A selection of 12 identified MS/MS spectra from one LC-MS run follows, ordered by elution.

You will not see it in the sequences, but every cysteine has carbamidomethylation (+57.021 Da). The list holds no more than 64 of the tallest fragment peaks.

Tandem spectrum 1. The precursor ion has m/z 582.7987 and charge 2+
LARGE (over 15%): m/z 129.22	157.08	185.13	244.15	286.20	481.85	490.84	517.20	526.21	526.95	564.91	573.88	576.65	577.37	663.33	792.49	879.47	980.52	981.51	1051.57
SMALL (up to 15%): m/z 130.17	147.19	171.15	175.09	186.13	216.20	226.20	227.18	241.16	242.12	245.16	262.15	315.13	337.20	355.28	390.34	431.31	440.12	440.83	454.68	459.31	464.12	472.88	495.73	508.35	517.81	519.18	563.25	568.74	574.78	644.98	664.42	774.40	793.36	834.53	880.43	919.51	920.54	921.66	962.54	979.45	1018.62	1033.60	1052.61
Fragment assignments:
y1-H2O 129.22
y1 147.19
a2 157.08
b2 185.13
y2-H2O 244.15
y2 262.15
b3 286.20
b4-H2O 355.28
y3 390.34
y7-H2O^2 431.31
y8^2 490.84
y9^2 526.21
precursor-H2O^2 573.88
y5 663.33
y5 13C 664.42
y6-H2O 774.40
y6 792.49
y6 13C 793.36
y7 879.47
y7 13C 880.43
y8-H2O 962.54
y8 980.52
y8 13C 981.51
b9 1018.62
y9-H2O 1033.60
y9 1051.57
y9 13C 1052.61
Peptide matches:
- IATSESWKDK | confident

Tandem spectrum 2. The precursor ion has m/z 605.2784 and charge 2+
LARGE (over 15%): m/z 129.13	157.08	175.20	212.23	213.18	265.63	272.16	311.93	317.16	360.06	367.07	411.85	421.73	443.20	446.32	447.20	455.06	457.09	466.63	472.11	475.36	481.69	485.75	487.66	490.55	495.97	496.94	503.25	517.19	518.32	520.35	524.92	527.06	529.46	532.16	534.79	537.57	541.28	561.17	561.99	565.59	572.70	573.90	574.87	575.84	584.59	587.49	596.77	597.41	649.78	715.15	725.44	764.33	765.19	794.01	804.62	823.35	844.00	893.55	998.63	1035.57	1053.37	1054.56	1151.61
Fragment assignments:
a1 129.13
y1-H2O 157.08
y1 175.20
b2 272.16
y3 317.16
y4 446.32
y4 13C 447.20
b9^2 or y9-H2O^2 518.32
y5 561.17
b6 764.33
b6 13C 765.19
b7 893.55
b9 1035.57
y9 1053.37
Peptide matches:
- RDETFDEAAR | confident

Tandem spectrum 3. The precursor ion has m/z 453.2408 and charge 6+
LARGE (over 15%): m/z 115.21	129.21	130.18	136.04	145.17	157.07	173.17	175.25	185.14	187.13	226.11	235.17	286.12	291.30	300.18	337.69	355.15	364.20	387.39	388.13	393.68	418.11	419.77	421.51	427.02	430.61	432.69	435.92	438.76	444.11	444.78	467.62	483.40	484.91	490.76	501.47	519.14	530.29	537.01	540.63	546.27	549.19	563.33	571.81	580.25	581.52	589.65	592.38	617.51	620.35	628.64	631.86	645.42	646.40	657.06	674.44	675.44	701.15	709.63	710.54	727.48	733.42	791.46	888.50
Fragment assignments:
imm(Y) 136.04
a2 235.17
y2-NH3 286.12
b7^2 364.20
y7^2 387.39
y9^2 or b5-H2O 501.47
b5 519.14
y4 530.29
b11^2 581.52
y5 617.51
b12^2 645.42
y6 674.44
y6 13C 675.44
b13^2 709.63
b7 727.48
y8 888.50
Peptide matches:
- VYKGAAHPHEAQQPQALDVGSLNRK | confident

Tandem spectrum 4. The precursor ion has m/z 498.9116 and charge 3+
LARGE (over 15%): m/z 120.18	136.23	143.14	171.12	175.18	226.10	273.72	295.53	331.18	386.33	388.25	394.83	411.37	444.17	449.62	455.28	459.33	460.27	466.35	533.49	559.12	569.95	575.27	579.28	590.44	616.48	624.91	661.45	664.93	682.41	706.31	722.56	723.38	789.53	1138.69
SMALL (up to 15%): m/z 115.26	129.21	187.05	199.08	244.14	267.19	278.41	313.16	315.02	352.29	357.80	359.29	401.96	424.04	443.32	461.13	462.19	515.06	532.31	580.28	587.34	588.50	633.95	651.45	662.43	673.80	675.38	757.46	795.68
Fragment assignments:
imm(F) 120.18
y6^2 331.18
y12^3 455.28
y4 459.33
y4 13C 460.27
y10^2 569.95
y5 590.44
y11^2 633.95
y6 661.45
y6 13C 662.43
y12^2 682.41
b6 706.31
y7 789.53
y10 1138.69
Peptide matches:
- MPQSFDQAMGVRK | confident

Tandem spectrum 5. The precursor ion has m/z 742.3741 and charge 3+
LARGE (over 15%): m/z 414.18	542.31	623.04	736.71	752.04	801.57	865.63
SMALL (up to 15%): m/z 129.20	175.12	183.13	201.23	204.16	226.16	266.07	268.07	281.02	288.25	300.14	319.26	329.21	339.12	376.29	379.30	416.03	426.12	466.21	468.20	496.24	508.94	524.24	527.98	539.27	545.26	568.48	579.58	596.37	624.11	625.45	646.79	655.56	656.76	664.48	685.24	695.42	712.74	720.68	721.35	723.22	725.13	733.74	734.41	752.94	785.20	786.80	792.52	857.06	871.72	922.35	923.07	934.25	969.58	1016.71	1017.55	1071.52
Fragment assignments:
y1 175.12
b3 288.25
y4 466.21
b5 496.24
y18^3 623.04
y19^3 646.79
b20^3 655.56
b7 723.22
precursor-H2O^3 736.71
y15^2 752.04
y16^2 801.57
y17^2 865.63
y18^2 934.25
y19^2 969.58
Peptide matches:
- TADAHQVPAGGALAVDREGFSR | probable

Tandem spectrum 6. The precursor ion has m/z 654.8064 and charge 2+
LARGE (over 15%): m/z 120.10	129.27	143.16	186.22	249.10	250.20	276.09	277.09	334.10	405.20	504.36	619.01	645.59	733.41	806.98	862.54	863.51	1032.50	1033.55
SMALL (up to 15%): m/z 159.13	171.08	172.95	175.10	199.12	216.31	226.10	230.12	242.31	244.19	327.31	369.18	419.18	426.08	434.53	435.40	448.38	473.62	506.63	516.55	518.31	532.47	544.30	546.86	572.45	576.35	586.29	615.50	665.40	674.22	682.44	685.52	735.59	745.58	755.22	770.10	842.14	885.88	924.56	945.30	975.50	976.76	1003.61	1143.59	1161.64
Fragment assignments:
y1 175.10
a2 249.10
y2 276.09
b2 277.09
b3 334.10
y3 405.20
a4 419.18
y4 504.36
b5 576.35
y6 733.41
y7 862.54
y7 13C 863.51
y8 975.50
y9 1032.50
y10-H2O 1143.59
y10 1161.64
Peptide matches:
- FEGLENDVETR | confident

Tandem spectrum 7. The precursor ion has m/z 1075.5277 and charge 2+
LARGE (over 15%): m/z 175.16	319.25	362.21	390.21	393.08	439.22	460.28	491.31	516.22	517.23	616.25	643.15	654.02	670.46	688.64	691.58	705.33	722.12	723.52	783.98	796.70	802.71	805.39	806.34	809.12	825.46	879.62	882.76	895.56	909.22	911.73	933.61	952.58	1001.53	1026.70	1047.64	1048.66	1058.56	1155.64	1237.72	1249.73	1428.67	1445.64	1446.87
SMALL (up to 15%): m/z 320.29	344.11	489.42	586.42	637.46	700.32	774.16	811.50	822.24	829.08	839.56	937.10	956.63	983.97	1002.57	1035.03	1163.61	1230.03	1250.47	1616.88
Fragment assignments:
y1 175.16
y3 319.25
y4 390.21
y5 491.31
b5-H2O 516.22
y6-H2O 586.42
y7 691.58
b7 705.33
y14^2 723.52
b8 802.71
y8 805.39
y16^2 809.12
y17^2 882.76
y9 933.61
y10 1047.64
y10 13C 1048.66
y12 1249.73
y14-NH3 1428.67
y14 1445.64
y16 1616.88
Peptide matches:
- LTTAFGNPVSDNQNSLTAGSR | confident

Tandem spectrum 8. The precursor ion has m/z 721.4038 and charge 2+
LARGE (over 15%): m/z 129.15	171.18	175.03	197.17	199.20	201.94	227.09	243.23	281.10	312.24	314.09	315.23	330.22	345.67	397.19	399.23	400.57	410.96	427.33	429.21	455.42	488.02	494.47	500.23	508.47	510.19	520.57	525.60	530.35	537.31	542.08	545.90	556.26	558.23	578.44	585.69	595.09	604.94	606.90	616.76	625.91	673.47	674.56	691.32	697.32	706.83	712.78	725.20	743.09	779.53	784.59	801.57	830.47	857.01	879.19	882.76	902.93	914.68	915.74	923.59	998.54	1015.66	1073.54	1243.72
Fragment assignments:
a2 171.18
b2 199.20
b3 314.09
a4 or y3-H2O 399.23
b4 427.33
y9^2 508.47
y6 673.47
y6 13C 674.56
y7 801.57
y8 914.68
y8 13C 915.74
y9-NH3 998.54
y9 1015.66
y11 1243.72
Peptide matches:
- VVDLTLQGQALER | confident

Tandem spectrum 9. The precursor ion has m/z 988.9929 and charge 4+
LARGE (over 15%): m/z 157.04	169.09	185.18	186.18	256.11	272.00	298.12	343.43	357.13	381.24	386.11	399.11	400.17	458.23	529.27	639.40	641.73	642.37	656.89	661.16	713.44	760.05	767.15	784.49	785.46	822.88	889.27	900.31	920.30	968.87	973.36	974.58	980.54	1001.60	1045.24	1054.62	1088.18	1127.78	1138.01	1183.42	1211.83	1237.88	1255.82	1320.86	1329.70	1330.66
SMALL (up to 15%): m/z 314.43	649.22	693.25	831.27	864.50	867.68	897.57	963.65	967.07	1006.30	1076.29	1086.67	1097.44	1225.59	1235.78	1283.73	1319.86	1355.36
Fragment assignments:
b2 185.18
b3 256.11
y4 458.23
y5 529.27
y6 642.37
y7 713.44
y8 784.49
y8 13C 785.46
y9 897.57
y19^2 968.87
b21^2 1045.24
y11 1127.78
b26-H2O^2 1320.86
b26^2 1329.70
Peptide matches:
- ALAEANAAVWYTVGTHPHGAAEEPDVPAETIAALADAPR | probable

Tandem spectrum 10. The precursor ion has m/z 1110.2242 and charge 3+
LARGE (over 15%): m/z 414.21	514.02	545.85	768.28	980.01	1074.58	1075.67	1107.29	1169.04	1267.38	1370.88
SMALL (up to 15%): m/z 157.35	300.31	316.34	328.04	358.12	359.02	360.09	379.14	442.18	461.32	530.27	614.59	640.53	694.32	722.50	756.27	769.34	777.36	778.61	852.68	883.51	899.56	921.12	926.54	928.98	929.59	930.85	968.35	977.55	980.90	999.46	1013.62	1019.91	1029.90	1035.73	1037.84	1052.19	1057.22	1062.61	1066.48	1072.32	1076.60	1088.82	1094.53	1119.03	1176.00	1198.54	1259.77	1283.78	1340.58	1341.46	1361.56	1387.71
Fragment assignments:
y4 414.21
b4-H2O 442.18
y6 614.59
y7 777.36
b8-H2O 883.51
y9 977.55
y18^2 980.01
y10 1074.58
y10 13C 1075.67
b12 1370.88
Peptide matches:
- TQETWAALRAELPETPMETVPSIYEAPAAR | probable

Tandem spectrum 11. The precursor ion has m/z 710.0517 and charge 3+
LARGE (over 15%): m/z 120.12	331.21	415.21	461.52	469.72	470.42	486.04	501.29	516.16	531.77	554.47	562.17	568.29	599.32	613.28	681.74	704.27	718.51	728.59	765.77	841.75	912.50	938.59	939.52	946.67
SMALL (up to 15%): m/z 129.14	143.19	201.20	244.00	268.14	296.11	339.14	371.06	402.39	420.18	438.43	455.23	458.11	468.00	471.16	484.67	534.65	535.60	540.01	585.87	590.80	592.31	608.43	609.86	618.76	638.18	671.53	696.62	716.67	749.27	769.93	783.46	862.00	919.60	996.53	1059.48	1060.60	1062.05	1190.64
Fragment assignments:
imm(F) 120.12
y1-H2O 129.14
y2-NH3 201.20
y3 331.21
b4-H2O 339.14
y10^2 469.72
b5 486.04
y5 501.29
y11^2 535.60
b6 599.32
y7 671.53
precursor-H2O^3 704.27
y8 728.59
y15^2 765.77
b8 783.46
y9 841.75
b9 912.50
y10 938.59
y10 13C 939.52
b10 1059.48
b11 1190.64
Peptide matches:
- IEGGEIPSEFMPLGGIAVIAK | confident

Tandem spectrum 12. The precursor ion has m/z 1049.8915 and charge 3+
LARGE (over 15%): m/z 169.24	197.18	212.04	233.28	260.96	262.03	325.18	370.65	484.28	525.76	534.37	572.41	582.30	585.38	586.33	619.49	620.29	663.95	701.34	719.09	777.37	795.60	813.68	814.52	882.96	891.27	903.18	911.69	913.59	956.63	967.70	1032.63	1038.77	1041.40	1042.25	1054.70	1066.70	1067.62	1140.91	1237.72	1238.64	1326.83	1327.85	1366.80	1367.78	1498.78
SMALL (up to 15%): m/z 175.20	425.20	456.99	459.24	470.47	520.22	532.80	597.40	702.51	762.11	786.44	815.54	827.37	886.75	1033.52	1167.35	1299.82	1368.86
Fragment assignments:
y1 175.20
y3 425.20
b4 470.47
b9^2 484.28
y4 572.41
y10^2 619.49
b12^2 663.95
y5 701.34
b14^2 762.11
y13^2 813.68
y6 814.52
y6 13C 815.54
y15^2 911.69
y7 913.59
b9 967.70
y17-H2O^2 1032.63
y17^2 1041.40
b10 1066.70
b10 13C 1067.62
y10 1237.72
y10 13C 1238.64
b12 1326.83
b12 13C 1327.85
y11 1366.80
y11 13C 1367.78
Peptide matches:
- VTRIPGLTEVPYPVQMEPNLVIEFYSR | confident

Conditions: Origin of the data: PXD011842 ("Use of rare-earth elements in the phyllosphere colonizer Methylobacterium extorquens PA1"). Source species: Methylorubrum extorquens PA1. Conditions of this sample: strain: PA1; material: bacterial cells. Proteins were proteolysed with trypsin. Acquisition details: instrument Orbitrap Fusion, fragmentation HCD. The fragment scans are low resolution (about ±0.5 m/z).